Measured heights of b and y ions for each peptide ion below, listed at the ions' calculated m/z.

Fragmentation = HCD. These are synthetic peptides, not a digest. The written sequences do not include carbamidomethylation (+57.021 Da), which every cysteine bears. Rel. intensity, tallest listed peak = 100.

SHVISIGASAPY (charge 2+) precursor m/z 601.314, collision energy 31
182.081 4 y1
225.098 5 b2
279.134 100 y2
324.167 12 b3
350.171 3 y3
437.251 8 b4
524.283 5 b5
637.367 4 b6
694.388 5 b7
765.425 8 b8
852.457 4 b9
923.495 5 b10

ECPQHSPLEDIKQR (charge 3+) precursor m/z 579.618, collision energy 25
175.119 1 y1
272.682 15 y4²⁺
290.081 23 b2
303.178 3 y2
330.195 5 y5²⁺
431.272 7 y3
475.213 2 b8²⁺
499.785 6 y8²⁺
543.301 10 y9²⁺
544.357 3 y4
611.831 13 y10²⁺
659.383 5 y5
724.386 100 y12²⁺
788.426 6 y6
998.563 4 y8
1193.489 2 b10

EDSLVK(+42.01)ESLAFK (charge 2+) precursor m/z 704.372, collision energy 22
147.113 15 y1
245.077 6 b2
294.181 16 y2
332.109 10 b3
365.218 16 y3
432.745 2 y7²⁺
445.193 14 b4
478.302 7 y4
482.279 12 y8²⁺
538.821 7 y9²⁺
544.261 18 b5
565.334 20 y5
582.337 15 y10²⁺
639.851 2 y11²⁺
694.377 46 y6
714.367 9 b6
843.409 5 b7
864.483 100 y7
930.441 3 b8
963.551 49 y8
1043.526 3 b9
1076.635 7 y9
1114.563 6 b10
1163.667 9 y10
1261.631 6 b11

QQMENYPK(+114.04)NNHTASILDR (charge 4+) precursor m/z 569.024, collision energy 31
175.119 15 y1
257.124 5 b2
290.146 3 y2
388.165 3 b3
403.230 12 y3
456.749 2 y8²⁺
493.927 27 y12³⁺
513.770 2 y9²⁺
516.314 4 y4
517.208 3 b4
548.281 9 y13³⁺
570.791 9 y10²⁺
603.346 19 y5
631.250 11 b5
674.383 25 y6
691.860 18 y11²⁺
740.387 100 y12²⁺
775.431 16 y7
821.918 7 y13²⁺
878.940 3 y14²⁺
912.490 4 y8
1140.576 4 y10

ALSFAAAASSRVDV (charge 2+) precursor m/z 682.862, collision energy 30
185.128 50 b2
272.160 38 b3
419.229 8 b4
490.266 14 b5
561.303 8 b6
632.340 3 b7
647.344 4 y13²⁺
733.384 62 y7
804.421 82 y8
875.458 100 y9
877.441 2 b10
946.495 66 y10
1093.564 18 y11
1180.596 31 y12

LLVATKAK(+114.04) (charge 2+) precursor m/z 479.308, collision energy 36
227.175 100 b2
261.156 30 y1
326.244 7 b3
332.193 62 y2
460.288 52 y3
561.336 65 y4
632.373 92 y5
731.441 85 y6
844.525 12 y7

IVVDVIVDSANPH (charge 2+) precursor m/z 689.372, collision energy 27
156.077 10 y1
213.160 99 b2
253.130 43 y2
312.228 14 b3
367.172 8 y3
427.255 72 b4
438.210 10 y4
525.242 25 y5
526.324 56 b5
583.296 6 y11²⁺
639.408 20 b6
640.269 52 y6
739.337 94 y7
852.421 100 y8
951.489 21 y9
1066.516 50 y10
1165.585 80 y11

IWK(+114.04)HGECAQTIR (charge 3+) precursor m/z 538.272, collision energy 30
175.119 14 y1
288.203 5 y2
300.171 13 b2
340.187 2 b4²⁺
374.692 4 y6²⁺
389.251 20 y3
433.219 4 b6²⁺
513.235 5 b7²⁺
517.309 24 y4
536.254 43 y9²⁺
542.309 2 b3
548.753 3 b8²⁺
588.346 23 y5
657.323 93 y10²⁺
663.306 2 b10²⁺
679.367 3 b4
748.377 27 y6
750.362 100 y11²⁺
865.432 2 b6
877.420 6 y7
934.441 34 y8
1071.500 23 y9

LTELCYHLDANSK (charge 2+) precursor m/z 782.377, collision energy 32
147.113 22 y1
215.139 53 b2
234.145 47 y2
344.182 61 b3
348.188 18 y3
392.701 4 y7²⁺
419.225 54 y4
457.266 15 b4
534.252 57 y5
554.248 28 y9²⁺
610.790 43 y10²⁺
617.296 3 b5
647.336 59 y6
675.311 43 y11²⁺
725.835 62 y12²⁺
780.360 3 b6
784.395 86 y7
917.419 27 b7
947.458 77 y8
1030.503 15 b8
1107.489 100 y9
1145.530 24 b9
1216.567 13 b10
1220.573 37 y10
1330.610 14 b11
1349.615 26 y11

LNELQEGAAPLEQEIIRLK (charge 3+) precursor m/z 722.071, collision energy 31
147.113 11 y1
228.134 83 b2
260.197 7 y2
357.177 100 b3
416.298 23 y3
470.261 13 b4
514.809 5 y8²⁺
529.382 16 y4
598.320 5 b5
619.877 100 y10²⁺
642.466 16 y5
655.396 34 y11²⁺
690.914 13 y12²⁺
719.425 78 y13²⁺
727.362 5 b6
771.509 15 y6
783.946 73 y14²⁺
847.975 62 y15²⁺
855.421 3 b8
899.567 23 y7
904.517 42 y16²⁺
926.458 7 b9
969.039 27 y17²⁺
1026.060 12 y18²⁺
1028.610 21 y8
1141.694 8 y9
1238.747 77 y10
1309.784 16 y11
1380.821 3 y12
1437.842 9 y13
1566.885 6 y14

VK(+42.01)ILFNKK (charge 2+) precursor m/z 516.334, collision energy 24
147.113 10 y1
270.181 74 b2
275.208 3 y2
383.265 24 b3
389.251 5 y3
466.800 40 y7²⁺
496.349 7 b4
536.319 16 y4
643.418 2 b5
649.403 39 y5
757.461 2 b6
762.487 100 y6
885.556 2 b7
932.593 6 y7